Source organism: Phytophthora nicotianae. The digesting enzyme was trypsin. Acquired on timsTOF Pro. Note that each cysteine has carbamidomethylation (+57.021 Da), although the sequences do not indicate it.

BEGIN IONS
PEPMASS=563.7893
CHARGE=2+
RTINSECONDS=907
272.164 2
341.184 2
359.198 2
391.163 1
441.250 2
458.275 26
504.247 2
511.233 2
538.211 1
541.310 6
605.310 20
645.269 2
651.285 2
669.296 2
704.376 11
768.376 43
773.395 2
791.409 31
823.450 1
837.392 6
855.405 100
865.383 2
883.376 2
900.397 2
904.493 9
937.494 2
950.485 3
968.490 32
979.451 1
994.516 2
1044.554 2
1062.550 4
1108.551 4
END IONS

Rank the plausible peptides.
1. SAISYM(ox)PSVR: 0.90

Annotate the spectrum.
272.164  b3
341.184  b4-H2O
359.198  b4
441.250  y4-NH3
458.275  y4
504.247  b5-H2O
541.310  y5-CH4SO
605.310  y5
651.285  b6-H2O
669.296  b6
704.376  y6-CH4SO
768.376  y6
791.409  y7-CH4SO
837.392  y7-H2O
855.405  y7
904.493  y8-CH4SO
950.485  y8-H2O
968.490  y8